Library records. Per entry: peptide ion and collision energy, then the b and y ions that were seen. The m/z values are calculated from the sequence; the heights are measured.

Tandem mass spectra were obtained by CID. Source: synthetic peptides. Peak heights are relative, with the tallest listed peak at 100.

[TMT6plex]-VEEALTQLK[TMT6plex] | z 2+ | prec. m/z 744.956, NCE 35
(329.239 32) = b1,(359.737 2) = y4(2+),(376.276 64) = y1,(458.281 52) = b2,(489.360 55) = y2,(587.324 88) = b3,
(617.418 43) = y3,(658.361 92) = b4,(718.466 100) = y4,(771.445 79) = b5,(831.550 58) = y5,(872.493 39) = b6,
(902.587 87) = y6,(1000.551 57) = b7,(1031.630 62) = y7,(1113.635 49) = b8,(1160.672 86) = y8

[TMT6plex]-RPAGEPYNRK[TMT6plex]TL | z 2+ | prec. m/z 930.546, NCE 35
(386.271 29) = b1,(483.324 1) = b2,(554.361 3) = b3,(560.837 2) = y7(2+),(590.407 10) = y3,(611.383 12) = b4,
(625.359 1) = y8(2+),(635.846 3) = b9(2+),(653.869 2) = y9(2+),(737.914 13) = y11(2+),(740.425 72) = b5,(746.509 9) = y4,
(814.475 13) = b10(2+),(837.478 3) = b6,(860.552 4) = y5,(864.999 43) = b11(2+),(1000.541 3) = b7,(1114.584 9) = b8,
(1120.668 100) = y7,(1249.710 2) = y8,(1270.685 6) = b9,(1306.732 6) = y9,(1377.769 1) = y10,(1474.822 73) = y11

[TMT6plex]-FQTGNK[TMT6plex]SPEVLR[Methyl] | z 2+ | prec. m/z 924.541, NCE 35
(302.219 1) = y2,(377.239 23) = b1,(401.287 19) = y3,(505.297 32) = b2,(530.330 2) = y4,(536.340 2) = y7(2+),
(567.837 7) = b6(2+),(593.361 2) = y8(2+),(606.345 15) = b3,(611.353 22) = b7(2+),(621.872 10) = y9(2+),(627.382 26) = y5,
(663.366 8) = b4,(672.396 17) = y10(2+),(714.414 18) = y6,(724.401 78) = b9(2+),(736.425 22) = y11(2+),(773.935 83) = b10(2+),
(777.409 14) = b5,(830.477 100) = b11(2+),(1071.672 10) = y7,(1134.667 28) = b6,(1185.715 8) = y8,(1221.699 27) = b7,
(1242.737 24) = y9,(1343.784 24) = y10,(1447.795 29) = b9,(1471.843 12) = y11,(1546.863 10) = b10,(1659.947 21) = b11

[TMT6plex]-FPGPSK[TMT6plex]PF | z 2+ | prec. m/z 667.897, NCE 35
(263.139 4) = y2,(377.239 47) = b1,(402.744 3) = y5(2+),(474.291 2) = b2,(479.782 15) = y7(2+),(531.313 5) = b3,
(536.831 36) = b6(2+),(585.358 18) = b7(2+),(620.397 2) = y3,(707.429 1) = y4,(715.398 1) = b5,(804.482 9) = y5,
(861.503 6) = y6,(958.556 100) = y7,(1072.656 1) = b6

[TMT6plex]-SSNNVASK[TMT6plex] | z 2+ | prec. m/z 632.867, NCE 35
(317.202 18) = b1,(374.232 3) = y5(2+),(376.276 53) = y1,(404.234 21) = b2,(431.253 4) = y6(2+),(463.308 54) = y2,
(474.769 3) = y7(2+),(518.277 29) = b3,(534.345 100) = y3,(731.389 68) = b5,(747.456 24) = y5,(802.426 37) = b6,
(861.499 24) = y6,(889.458 26) = b7,(948.531 29) = y7

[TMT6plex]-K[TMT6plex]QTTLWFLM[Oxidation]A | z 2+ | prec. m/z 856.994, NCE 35
(350.174 4) = y3,(497.243 4) = y4,(515.837 12) = b5(2+),(587.428 4) = b1,(608.876 27) = b6(2+),(682.411 73) = b7(2+),
(683.322 21) = y5,(715.487 2) = b2,(738.953 100) = b8(2+),(796.406 2) = y6,(812.470 64) = b9(2+),(816.534 5) = b3,
(917.582 4) = b4,(1030.666 16) = b5,(1216.745 12) = b6,(1363.814 9) = b7,(1476.898 4) = b8

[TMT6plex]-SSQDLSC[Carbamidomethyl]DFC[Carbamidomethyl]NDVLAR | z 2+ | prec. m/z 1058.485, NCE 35
(317.202 3) = b1,(359.240 3) = y3,(404.234 4) = b2,(458.309 36) = y4,(532.293 10) = b3,(555.256 1) = y9(2+),
(573.336 4) = y5,(647.320 100) = b4,(687.378 5) = y6,(735.329 2) = y12(2+),(760.404 26) = b5,(847.436 26) = b6,
(994.477 99) = y8,(1007.467 7) = b7,(1109.504 11) = y9,(1122.494 99) = b8,(1269.535 28) = y10,(1356.567 33) = y11,
(1429.593 5) = b10,(1469.651 79) = y12,(1543.635 4) = b11,(1584.678 10) = y13,(1658.662 36) = b12,(1712.737 2) = y14,
(1757.731 6) = b13,(1799.769 9) = y15,(1870.815 5) = b14,(1941.852 9) = b15

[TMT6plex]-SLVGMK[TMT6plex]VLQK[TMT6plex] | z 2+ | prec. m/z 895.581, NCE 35
(317.202 11) = b1,(376.276 100) = y1,(430.286 27) = b2,(504.334 20) = y2,(529.355 7) = b3,(537.841 13) = b6(2+),
(586.376 28) = b4,(587.375 13) = b7(2+),(602.896 1) = y6(2+),(617.418 36) = y3,(631.407 24) = y7(2+),(643.917 16) = b8(2+),
(680.941 28) = y8(2+),(707.946 22) = b9(2+),(716.487 33) = y4,(717.417 22) = b5,(737.483 65) = y9(2+),(1073.745 16) = y5,
(1074.675 29) = b6,(1173.743 21) = b7,(1204.785 9) = y6,(1261.807 74) = y7,(1286.827 8) = b8,(1360.875 13) = y8,
(1414.886 50) = b9,(1473.959 7) = y9